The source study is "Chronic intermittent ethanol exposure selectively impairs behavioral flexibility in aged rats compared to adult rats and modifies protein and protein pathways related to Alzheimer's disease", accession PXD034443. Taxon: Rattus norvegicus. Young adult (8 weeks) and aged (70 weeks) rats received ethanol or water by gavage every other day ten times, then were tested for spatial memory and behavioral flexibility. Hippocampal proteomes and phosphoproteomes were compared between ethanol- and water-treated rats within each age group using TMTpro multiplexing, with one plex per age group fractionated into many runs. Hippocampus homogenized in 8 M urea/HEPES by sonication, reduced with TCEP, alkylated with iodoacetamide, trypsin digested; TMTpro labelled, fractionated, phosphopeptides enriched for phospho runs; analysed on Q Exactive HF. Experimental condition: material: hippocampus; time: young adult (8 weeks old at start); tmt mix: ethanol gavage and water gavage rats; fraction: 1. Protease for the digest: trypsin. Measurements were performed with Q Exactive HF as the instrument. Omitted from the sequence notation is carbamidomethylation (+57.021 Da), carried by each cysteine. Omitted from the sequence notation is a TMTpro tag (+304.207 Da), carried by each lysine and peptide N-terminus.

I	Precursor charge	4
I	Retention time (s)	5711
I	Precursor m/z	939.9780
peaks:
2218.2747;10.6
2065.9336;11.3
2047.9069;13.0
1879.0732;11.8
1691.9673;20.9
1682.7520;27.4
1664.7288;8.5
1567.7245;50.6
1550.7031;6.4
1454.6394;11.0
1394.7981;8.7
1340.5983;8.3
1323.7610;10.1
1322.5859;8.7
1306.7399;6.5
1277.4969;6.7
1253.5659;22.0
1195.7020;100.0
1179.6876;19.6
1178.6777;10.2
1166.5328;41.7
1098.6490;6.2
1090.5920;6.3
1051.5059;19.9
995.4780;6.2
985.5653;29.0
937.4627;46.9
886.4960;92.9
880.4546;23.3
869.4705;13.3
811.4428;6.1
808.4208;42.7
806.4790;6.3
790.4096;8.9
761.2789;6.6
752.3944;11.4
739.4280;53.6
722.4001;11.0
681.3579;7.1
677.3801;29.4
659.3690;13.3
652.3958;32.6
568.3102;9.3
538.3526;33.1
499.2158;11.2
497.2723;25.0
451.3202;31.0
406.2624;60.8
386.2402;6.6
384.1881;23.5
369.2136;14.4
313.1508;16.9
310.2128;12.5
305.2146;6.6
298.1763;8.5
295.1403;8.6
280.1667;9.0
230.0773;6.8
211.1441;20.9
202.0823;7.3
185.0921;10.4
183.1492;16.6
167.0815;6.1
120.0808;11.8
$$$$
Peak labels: y1 +K (451.32), y2 +S (538.35), y3 +N (652.40), y4 +S (739.43), y5 +F (886.50), y6 +V (985.57), y7 +L (1098.65), y8 +P (1195.70), y9 +Q (1323.76), y10 +A (1394.80), y13 +PSL (1691.97), b1 +T (406.26), b4 +PSS (677.38), b5 +M (808.42), b6 +E (937.46), b7 +N (1051.51), b8 +D (1166.53), b9 +S (1253.57), b10 +S (1340.60), b11 +N (1454.64), b12 +L (1567.72), b13 +D (1682.75), b17 (2065.93), y4-NH3 (722.40), y5-NH3 (869.47), y8-NH3 (1178.68), y9-NH3 (1306.74), b4-H2O (659.37), b5-H2O (790.41), b10-H2O (1322.59), b12-NH3 (1550.70), b13-H2O (1664.73), b17-H2O (2047.91), internal PS-H2O (167.08), internal PL-CO (183.15), internal PS (185.09), internal SN (202.08), internal PL (211.14), internal ND (230.08), internal PSL-H2O (280.17), internal PSQ-H2O (295.14), internal PSL (298.18), internal PLV (310.21), internal PSQ (313.15), internal APSL (369.21), internal PSQA (384.19), internal PSLAQ (497.27), Imm-F (120.08), intact tag (305.21)
Leading candidate: TPSSMENDSSNLDPSQAPSLAQPLVFSNSK
Probability correct: 99%
Modified residues: only the fixed ones; Formula: C148[13C]14H260N38[15N]4O57S; Monoisotopic mass: 3755.8809 Da; Intensity explained: 88%; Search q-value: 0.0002; Neutral mass: 3755.883 Da; Order not shown by the fragments: P2-S4, P14-A17, P18-L20